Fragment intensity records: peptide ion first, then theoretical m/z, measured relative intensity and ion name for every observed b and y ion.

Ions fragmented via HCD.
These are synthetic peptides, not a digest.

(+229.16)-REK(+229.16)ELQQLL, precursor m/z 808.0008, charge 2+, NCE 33
132.102 <0.02> "y1"
245.186 <0.03> "y2"
373.245 <0.01> "y3"
386.271 <0.05> "b1"
501.303 <0.21> "y4"
515.314 <0.04> "b2"
557.853 <0.07> "b5++"
621.882 <0.29> "b6++"
685.911 <1.00> "b7++"
742.453 <0.77> "b8++"
1001.614 <0.02> "b4"
1100.688 <0.02> "y7"
1114.698 <0.02> "b5"
1229.730 <0.02> "y8"
1242.757 <0.04> "b6"
1370.816 <0.01> "b7"

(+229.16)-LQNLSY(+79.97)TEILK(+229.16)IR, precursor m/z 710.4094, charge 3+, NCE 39
175.119 <1.00> "y1"
288.203 <0.24> "y2"
323.234 <0.26> "y3++"
343.254 <0.61> "b1"
379.776 <0.43> "y4++"
436.318 <0.83> "y5++"
471.313 <0.39> "b2"
500.839 <0.12> "y6++"
551.363 <0.13> "y7++"
585.356 <0.52> "b3"
645.461 <0.16> "y3"
672.878 <0.09> "y8++"
698.440 <0.41> "b4"
716.394 <0.17> "y9++"
758.545 <0.20> "y4"
772.936 <0.13> "y10++"
785.472 <0.24> "b5"
829.958 <0.12> "y11++"
871.629 <0.09> "y5"
921.513 <0.16> "b11++"
978.055 <0.27> "b12++"
1000.672 <0.06> "y6"
1028.502 <0.06> "b6"
1101.719 <0.07> "y7"
1129.549 <0.03> "b7"
1258.592 <0.12> "b8"
1344.749 <0.03> "y8"
1371.676 <0.04> "b9"
1431.781 <0.03> "y9"
1484.760 <0.02> "b10"

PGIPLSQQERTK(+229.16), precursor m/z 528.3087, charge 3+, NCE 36
155.081 <0.43> "b2"
268.166 <0.06> "b3"
317.216 <0.02> "y3++"
376.276 <0.02> "y1"
477.323 <0.02> "y2"
509.796 <0.01> "y6++"
553.312 <0.13> "y7++"
609.854 <0.10> "y8++"
658.380 <1.00> "y9++"
714.922 <0.03> "y10++"
743.433 <0.09> "y11++"
1105.616 <0.02> "y7"

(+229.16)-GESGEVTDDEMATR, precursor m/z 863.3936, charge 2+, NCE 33
175.119 <0.42> "y1"
276.167 <0.08> "y2"
287.192 <0.15> "b1"
347.204 <0.09> "y3"
416.234 <0.39> "b2"
478.244 <0.43> "y4"
503.266 <0.16> "b3"
560.288 <0.09> "b4"
607.287 <1.00> "y5"
689.330 <0.43> "b5"
722.314 <0.66> "y6"
788.399 <0.35> "b6"
837.341 <0.06> "y7"
889.446 <0.11> "b7"
938.388 <0.11> "y8"
1004.473 <0.38> "b8"
1037.457 <0.12> "y9"
1119.500 <0.46> "b9"
1166.499 <0.03> "y10"
1223.521 <0.08> "y11"
1248.543 <0.24> "b10"
1310.553 <0.15> "y12"
1379.583 <0.08> "b11"
1439.595 <0.03> "y13"
1450.620 <0.06> "b12"
1551.668 <0.05> "b13"

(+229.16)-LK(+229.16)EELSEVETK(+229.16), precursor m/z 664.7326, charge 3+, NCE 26
343.254 <0.04> "b1"
350.760 <0.04> "b2++"
376.276 <0.16> "y1"
415.281 <0.21> "b3++"
477.323 <0.45> "y2"
479.802 <0.50> "b4++"
536.344 <0.50> "b5++"
579.860 <0.35> "b6++"
606.366 <0.59> "y3"
644.382 <1.00> "b7++"
693.916 <1.00> "b8++"
705.434 <0.41> "y4"
758.437 <0.69> "b9++"
808.961 <0.19> "b10++"
825.472 <0.12> "y10++"
834.477 <0.13> "y5"
921.509 <0.28> "y6"
1034.593 <0.16> "y7"
1071.681 <0.03> "b5"
1163.636 <0.07> "y8"
1287.756 <0.03> "b7"

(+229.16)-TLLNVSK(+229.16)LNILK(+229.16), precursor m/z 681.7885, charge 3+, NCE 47
331.218 <1.00> "b1"
376.276 <0.83> "y1"
444.302 <0.79> "b2"
489.360 <0.48> "y2"
557.386 <0.44> "b3"
602.444 <0.17> "y3"
607.897 <0.16> "b7++"
637.434 <0.09> "y7++"
664.439 <0.08> "b8++"
671.429 <0.82> "b4"
716.487 <0.25> "y4"
721.461 <0.28> "b9++"
770.497 <0.26> "b5"
829.571 <0.18> "y5"
857.529 <0.21> "b6"

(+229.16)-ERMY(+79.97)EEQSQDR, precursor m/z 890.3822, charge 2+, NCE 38
175.119 <1.00> "y1"
290.146 <0.06> "y2"
359.213 <0.13> "b1"
418.204 <0.06> "y3"
505.237 <0.13> "y4"
515.314 <0.15> "b2"
633.295 <0.27> "y5"
646.354 <0.05> "b3"
711.279 <0.23> "y10++"
762.338 <0.13> "y6"
803.326 <0.24> "b10++"
891.380 <0.06> "y7"
1147.469 <0.09> "b6"
1275.528 <0.05> "b7"
1605.645 <0.07> "b10"

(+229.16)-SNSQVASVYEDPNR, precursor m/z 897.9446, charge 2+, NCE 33
175.119 <0.08> "y1"
317.202 <0.04> "b1"
386.215 <1.00> "y3"
431.245 <0.04> "b2"
501.242 <0.05> "y4"
518.277 <0.03> "b3"
630.284 <0.01> "y5"
646.336 <0.10> "b4"
745.404 <0.11> "b5"
793.348 <0.02> "y6"
816.441 <0.09> "b6"
903.473 <0.07> "b7"
979.448 <0.02> "y8"
1002.542 <0.06> "b8"
1050.485 <0.04> "y9"
1149.553 <0.02> "y10"
1165.605 <0.02> "b9"
1294.648 <0.03> "b10"
1364.644 <0.01> "y12"
1409.675 <0.19> "b11"

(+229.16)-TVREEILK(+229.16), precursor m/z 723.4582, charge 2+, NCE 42
331.218 <0.44> "b1"
376.276 <1.00> "y1"
422.740 <0.09> "b5++"
430.286 <0.31> "b2"
489.360 <0.47> "y2"
508.819 <0.09> "y6++"
558.353 <0.17> "y7++"
586.387 <0.40> "b3"
602.444 <0.41> "y3"
731.486 <0.18> "y4"
844.473 <0.46> "b5"
860.529 <0.26> "y5"
1070.641 <0.21> "b7"

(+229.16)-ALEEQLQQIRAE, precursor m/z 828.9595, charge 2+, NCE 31
301.207 <0.75> "b1"
414.291 <0.25> "b2"
543.334 <0.50> "b3"
672.377 <0.50> "b4"
719.914 <1.00> "b10++"
755.433 <0.50> "b11++"
800.435 <0.50> "b5"
913.519 <0.25> "b6"

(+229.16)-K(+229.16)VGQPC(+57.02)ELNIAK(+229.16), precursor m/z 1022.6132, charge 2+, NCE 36
376.276 <0.99> "y1"
447.313 <0.57> "y2"
560.397 <0.22> "y3"
587.428 <0.88> "b1"
629.355 <0.27> "b7++"
674.440 <0.26> "y4"
685.897 <0.07> "b8++"
686.497 <0.38> "b2"
742.918 <0.49> "b9++"
787.524 <0.20> "y5"
799.460 <0.09> "b10++"
834.979 <0.15> "b11++"
871.577 <1.00> "b4"
1173.650 <0.83> "y8"
1257.703 <0.35> "b7"
1358.730 <0.26> "y10"
1370.787 <0.15> "b8"
1457.798 <0.22> "y11"
1484.830 <0.30> "b9"
1597.914 <0.09> "b10"
1668.951 <0.10> "b11"

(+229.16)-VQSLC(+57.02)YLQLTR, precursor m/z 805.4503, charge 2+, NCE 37
175.119 <0.83> "y1"
276.167 <0.13> "y2"
329.239 <0.89> "b1"
389.251 <0.15> "y3"
457.297 <0.51> "b2"
517.309 <0.18> "y4"
544.329 <0.40> "b3"
630.393 <0.16> "y5"
657.413 <0.60> "b4"
793.457 <0.20> "y6"
817.444 <0.96> "b5"
953.487 <0.39> "y7"
980.507 <0.87> "b6"
1066.571 <0.25> "y8"
1093.591 <0.53> "b7"
1153.603 <0.63> "y9"
1221.650 <0.31> "b8"
1281.662 <1.00> "y10"
1334.734 <0.05> "b9"

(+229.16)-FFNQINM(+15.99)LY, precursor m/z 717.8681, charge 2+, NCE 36
182.081 <0.03> "y1"
295.165 <0.04> "y2"
377.239 <0.15> "b1"
524.307 <0.19> "b2"
638.350 <0.36> "b3"
766.409 <1.00> "b4"
879.493 <0.27> "b5"
993.536 <0.30> "b6"
1140.571 <0.04> "b7"

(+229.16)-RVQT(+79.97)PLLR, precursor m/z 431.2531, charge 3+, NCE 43
175.119 <1.00> "y1"
193.639 <0.38> "b1++"
243.174 <0.06> "b2++"
249.674 <0.08> "y4++"
288.203 <0.24> "y2"
307.203 <0.14> "b3++"
386.271 <0.09> "b1"
401.287 <0.24> "y3"
485.340 <0.20> "b2"
498.340 <0.57> "y4"